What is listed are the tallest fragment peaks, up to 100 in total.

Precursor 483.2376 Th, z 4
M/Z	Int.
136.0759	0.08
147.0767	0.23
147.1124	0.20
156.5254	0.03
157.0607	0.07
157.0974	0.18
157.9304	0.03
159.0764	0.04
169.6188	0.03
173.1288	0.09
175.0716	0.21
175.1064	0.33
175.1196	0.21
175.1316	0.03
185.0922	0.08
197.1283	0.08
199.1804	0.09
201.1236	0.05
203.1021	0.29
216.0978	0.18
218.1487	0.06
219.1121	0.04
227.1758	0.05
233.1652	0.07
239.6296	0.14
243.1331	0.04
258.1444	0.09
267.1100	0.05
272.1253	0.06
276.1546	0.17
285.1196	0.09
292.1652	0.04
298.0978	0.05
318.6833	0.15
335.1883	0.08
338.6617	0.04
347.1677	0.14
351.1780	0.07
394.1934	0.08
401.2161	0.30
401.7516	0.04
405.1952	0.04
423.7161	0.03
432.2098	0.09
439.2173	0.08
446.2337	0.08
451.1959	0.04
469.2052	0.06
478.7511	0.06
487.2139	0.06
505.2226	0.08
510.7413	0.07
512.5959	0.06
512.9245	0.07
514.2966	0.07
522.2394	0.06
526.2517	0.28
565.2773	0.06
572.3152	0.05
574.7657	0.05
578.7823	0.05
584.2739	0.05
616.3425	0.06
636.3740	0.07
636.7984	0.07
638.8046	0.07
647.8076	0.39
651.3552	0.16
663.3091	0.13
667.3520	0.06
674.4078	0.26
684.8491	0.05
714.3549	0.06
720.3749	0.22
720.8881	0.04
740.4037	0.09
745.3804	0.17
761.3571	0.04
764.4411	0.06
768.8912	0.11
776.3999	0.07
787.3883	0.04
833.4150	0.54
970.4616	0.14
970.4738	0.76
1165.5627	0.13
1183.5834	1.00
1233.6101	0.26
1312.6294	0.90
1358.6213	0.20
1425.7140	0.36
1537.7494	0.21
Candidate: TTSSQIEGGVHGLHSYEK
Match probability: 0.99
Other possibilities: nothing close
Matched intensity: 56% | Cleavages seen: 12 of 17 | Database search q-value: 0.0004 | From protein: Inosine-5'-monophosphate dehydrogenase (NEMVEDRAFT_v1g177384, A7RG06) | Species: Nematostella vectensis | Neutral mass: 1928.921 Da
Ion assignments: 147.1124 y1 | 276.1546 y2 | 439.2173 y3 | 526.2517 y4 | 663.3091 y5 | 776.3999 y6 | 833.4150 y7 | 970.4738 y8 | 1183.5834 y11 | 1312.6294 y12 | 1425.7140 y13 | 203.1021 b2 | 505.2226 b5 | 258.1444 y2-H2O | 1165.5627 y11-H2O | 647.8076 y12-H2O^2 | 185.0922 b2-H2O | 272.1253 b3-H2O | 487.2139 b5-H2O | 175.1064 a2 | 147.0767 int(SS-CO) | 157.0607 int(SS-H2O) | 157.0974 int(GV) | 175.0716 int(SS) | 216.0978 int(SQ) | 243.1331 int(IE) | 351.1780 int(GGVH) | 136.0759 Imm-Y

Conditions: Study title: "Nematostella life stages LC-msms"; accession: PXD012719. Taxonomy: Nematostella vectensis. The proteins were cleaved with trypsin. The mass spectrometer used for acquisition was Q Exactive. Fragment peaks have been charge-reduced to 1+ wherever their charge could be determined.